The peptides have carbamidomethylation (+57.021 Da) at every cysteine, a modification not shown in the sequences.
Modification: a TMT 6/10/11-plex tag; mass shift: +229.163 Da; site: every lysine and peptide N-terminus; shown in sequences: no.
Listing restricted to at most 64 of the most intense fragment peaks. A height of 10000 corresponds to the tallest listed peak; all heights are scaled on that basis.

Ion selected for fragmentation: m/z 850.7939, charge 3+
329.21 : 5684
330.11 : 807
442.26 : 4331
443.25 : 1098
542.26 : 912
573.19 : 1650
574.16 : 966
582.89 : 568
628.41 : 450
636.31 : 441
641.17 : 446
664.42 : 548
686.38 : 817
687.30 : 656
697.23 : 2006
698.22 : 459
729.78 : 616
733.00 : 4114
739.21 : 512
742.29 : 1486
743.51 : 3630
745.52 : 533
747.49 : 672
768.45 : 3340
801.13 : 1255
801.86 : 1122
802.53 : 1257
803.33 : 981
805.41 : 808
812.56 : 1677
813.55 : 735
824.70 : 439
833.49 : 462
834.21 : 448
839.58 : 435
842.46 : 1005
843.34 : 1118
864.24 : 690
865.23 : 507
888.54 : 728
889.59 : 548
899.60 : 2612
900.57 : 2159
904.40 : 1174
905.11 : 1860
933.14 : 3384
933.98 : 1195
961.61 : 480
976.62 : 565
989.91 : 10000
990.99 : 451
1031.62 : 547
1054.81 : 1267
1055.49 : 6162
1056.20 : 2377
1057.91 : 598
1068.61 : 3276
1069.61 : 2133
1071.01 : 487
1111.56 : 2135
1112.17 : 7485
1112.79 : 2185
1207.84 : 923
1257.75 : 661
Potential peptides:
* WFTTVGFPETVDVVGIMIPGR, 0.99
PTMs: only the fixed ones
Molecular formula: C117[13C]4H185N26[15N]O31S
Explained intensity: 52%
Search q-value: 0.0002
Taxon: Paratrimastix pyriformis
Residues whose order the peaks leave open: W1-T3, T4-F7, P8-D12, P19-R21
Fragment matches:
- y(3), 329.21
- y(4), 442.26
- y(4) iso1, 443.25
- y(5), 573.19
- a(3), 636.31
- b(3), 664.42
- y(6), 686.38
- y(14)-H2O 2+, 733.00
- y(14) 2+, 742.29
- y(7), 743.51
- b(4)-H2O, 747.49
- b(12) 2+, 805.41
- y(8), 842.46
- b(14) 2+, 904.40
- b(15) 2+, 933.14
- b(16) 2+, 989.91
- b(17) 2+, 1055.49
- b(7), 1068.61
- b(7) iso1, 1069.61
- b(18) 2+, 1111.56

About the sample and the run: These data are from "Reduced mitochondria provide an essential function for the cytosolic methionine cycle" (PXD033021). The material is from Paratrimastix pyriformis. The sample: material: cells; tmt channels: differential centrifugation subcellular fractions (LOPIT). Protease: trypsin. Recorded with CID fragmentation (instrument: Orbitrap Fusion). Fragment m/z values are accurate only to about 0.5.